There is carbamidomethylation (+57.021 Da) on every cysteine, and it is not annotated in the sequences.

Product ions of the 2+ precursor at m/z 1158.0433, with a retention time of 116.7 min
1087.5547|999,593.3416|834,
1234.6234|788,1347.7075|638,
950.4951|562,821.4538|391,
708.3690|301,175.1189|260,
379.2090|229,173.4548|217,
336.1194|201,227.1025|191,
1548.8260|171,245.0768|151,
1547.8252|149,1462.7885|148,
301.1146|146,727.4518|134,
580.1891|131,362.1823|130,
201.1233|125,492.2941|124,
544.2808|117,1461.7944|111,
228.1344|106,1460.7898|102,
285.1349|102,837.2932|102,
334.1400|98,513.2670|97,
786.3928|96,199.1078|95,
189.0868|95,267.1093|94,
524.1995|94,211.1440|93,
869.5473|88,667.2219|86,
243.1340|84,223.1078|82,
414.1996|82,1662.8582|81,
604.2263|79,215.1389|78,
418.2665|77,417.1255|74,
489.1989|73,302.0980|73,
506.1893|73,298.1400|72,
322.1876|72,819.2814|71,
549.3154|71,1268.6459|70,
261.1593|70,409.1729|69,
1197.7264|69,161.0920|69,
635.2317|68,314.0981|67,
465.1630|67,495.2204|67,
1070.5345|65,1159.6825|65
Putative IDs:
1. TSYGDEDSILFHEIDTIGFR [0.99]
Elemental formula: C103H151N25O36 | Error: -1.4 ppm | Share of listed intensity explained: 76% | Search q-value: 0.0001 | Source protein: Outer membrane protein, OMP85 family (HMPREF0397_1768, D5REY3) | Protein positions: 432-451 | Taxon: Fusobacterium nucleatum | Measured neutral mass: 2314.072 Da | Order not fixed by the main ion series: T1-S2, Y3-G4
Annotation:
1087.5547|999 (y9),593.3416|834 (y5),
1234.6234|788 (y10),1347.7075|638 (y11),
950.4951|562 (y8),821.4538|391 (y7),
708.3690|301 (y6),175.1189|260 (y1),
379.2090|229 (y3),173.4548|217 (unassigned),
336.1194|201 (int. YGD),227.1025|191 (unassigned),
1548.8260|171 (y13 isotope),245.0768|151 (int. DE),
1547.8252|149 (y13),1462.7885|148 (y12 2nd isotope),
301.1146|146 (unassigned),727.4518|134 (unassigned),
580.1891|131 (unassigned),362.1823|130 (y3-NH3),
201.1233|125 (int. SI),492.2941|124 (y4),
544.2808|117 (unassigned),1461.7944|111 (y12 isotope),
228.1344|106 (unassigned),1460.7898|102 (y12),
285.1349|102 (int. FH),837.2932|102 (b8-H2O),
334.1400|98 (b3-H2O),513.2670|97 (unassigned),
786.3928|96 (unassigned),199.1078|95 (unassigned),
189.0868|95 (b2),267.1093|94 (int. HE),
524.1995|94 (b5),211.1440|93 (unassigned),
869.5473|88 (unassigned),667.2219|86 (unassigned),
243.1340|84 (int. EI),223.1078|82 (unassigned),
414.1996|82 (unassigned),1662.8582|81 (y14),
604.2263|79 (unassigned),215.1389|78 (int. TI),
418.2665|77 (unassigned),417.1255|74 (int. GDED),
489.1989|73 (unassigned),302.0980|73 (int. GDE),
506.1893|73 (b5-H2O),298.1400|72 (unassigned),
322.1876|72 (y2),819.2814|71 (unassigned),
549.3154|71 (unassigned),1268.6459|70 (unassigned),
261.1593|70 (int. LF),409.1729|69 (b4),
1197.7264|69 (unassigned),161.0920|69 (a2),
635.2317|68 (b6-H2O),314.0981|67 (unassigned),
465.1630|67 (int. YGDE),495.2204|67 (int. HEID),
1070.5345|65 (y9-NH3),1159.6825|65 (unassigned)

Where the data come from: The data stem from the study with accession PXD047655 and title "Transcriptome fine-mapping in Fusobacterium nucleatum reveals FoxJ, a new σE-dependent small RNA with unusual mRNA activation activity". The analysed material came from Fusobacterium nucleatum subsp. nucleatum ATCC 23726. The sample: strain: ATCC 23726; material: cells; genome: NZ_CP028109.1. The digest was prepared with trypsin. Run on Orbitrap Fusion, fragmented with HCD.